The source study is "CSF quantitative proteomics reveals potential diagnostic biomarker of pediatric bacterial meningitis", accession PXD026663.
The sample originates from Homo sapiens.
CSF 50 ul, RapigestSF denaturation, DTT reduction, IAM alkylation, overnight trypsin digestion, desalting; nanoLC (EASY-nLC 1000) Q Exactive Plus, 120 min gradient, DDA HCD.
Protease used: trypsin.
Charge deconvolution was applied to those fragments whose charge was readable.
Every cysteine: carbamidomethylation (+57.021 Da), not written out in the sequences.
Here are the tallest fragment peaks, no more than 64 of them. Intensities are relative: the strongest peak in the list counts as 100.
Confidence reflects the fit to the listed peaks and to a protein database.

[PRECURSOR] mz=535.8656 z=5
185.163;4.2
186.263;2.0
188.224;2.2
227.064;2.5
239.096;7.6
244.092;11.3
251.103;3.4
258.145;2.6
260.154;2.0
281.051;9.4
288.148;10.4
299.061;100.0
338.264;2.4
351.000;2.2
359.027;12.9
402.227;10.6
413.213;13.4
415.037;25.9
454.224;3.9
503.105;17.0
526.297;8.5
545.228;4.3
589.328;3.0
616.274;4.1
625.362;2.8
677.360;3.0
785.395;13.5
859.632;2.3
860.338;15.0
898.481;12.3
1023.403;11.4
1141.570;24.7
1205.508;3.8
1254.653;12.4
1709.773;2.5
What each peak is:
258.145,y2-H2O
260.154,a2
288.148,b2
413.213,y3
526.297,y4
545.228,b4
616.274,b5
625.362,y5
677.360,y11^2+
785.395,y6
860.338,b7
898.481,y7
1023.403,b8
1141.570,y9
1205.508,b10-H2O
1254.653,y10
Top candidate: RMPCAEDYLSVVLN(+0.98)QLCVLHEK (fair); RMPCAEDYLSVVLNQ(+0.98)LCVLHEK (speculative)
The peaks do not settle the modification site.
Source protein: Albumin (ALB, P02768)
Protein positions: 469-490
Organism: Homo sapiens
Measured neutral mass: 2674.292 Da